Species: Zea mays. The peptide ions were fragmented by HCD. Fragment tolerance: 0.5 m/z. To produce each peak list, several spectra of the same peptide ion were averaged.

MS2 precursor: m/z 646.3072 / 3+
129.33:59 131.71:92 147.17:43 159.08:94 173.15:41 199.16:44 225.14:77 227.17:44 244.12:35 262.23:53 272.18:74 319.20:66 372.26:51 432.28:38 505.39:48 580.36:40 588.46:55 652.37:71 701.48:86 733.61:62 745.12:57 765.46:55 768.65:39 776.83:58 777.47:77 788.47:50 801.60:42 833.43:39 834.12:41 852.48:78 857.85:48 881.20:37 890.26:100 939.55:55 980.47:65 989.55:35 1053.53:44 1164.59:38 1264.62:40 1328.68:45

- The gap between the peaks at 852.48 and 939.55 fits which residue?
  They sit 87.07 apart, and that matches serine (S) (residue mass 87.03).

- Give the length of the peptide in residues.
  Residues: 17.

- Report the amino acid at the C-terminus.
  K = lysine.

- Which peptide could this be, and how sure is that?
  SALISHFQNSSLM[Oxidation]NEDK
Conf.: 99%

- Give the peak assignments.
  y2++: 131.71
y1: 147.17
b2: 159.08
y2: 262.23
b3: 272.18
y4: 505.39
y5: 652.37
y12++: 733.61
y6: 765.46
y13++: 776.83
y14++: 833.43
y7: 852.48
y15++: 890.26
y8: 939.55
y9: 1053.53
y11: 1328.68

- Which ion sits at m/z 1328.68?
  The identity of the m/z 1328.68 peak is y11: the last 11 residues (FQNSSLMNEDK), charge 1+.

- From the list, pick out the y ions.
  y1, y2, y4, y5, y6, y7, y8, y9, y11, y12, y13, y14 and y15.

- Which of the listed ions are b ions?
  b2 and b3.

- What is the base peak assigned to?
  The peak at m/z 890.26 is the ion y15++, which here means the last 15 residues (LISHFQNSSLMNEDK), charge 2+.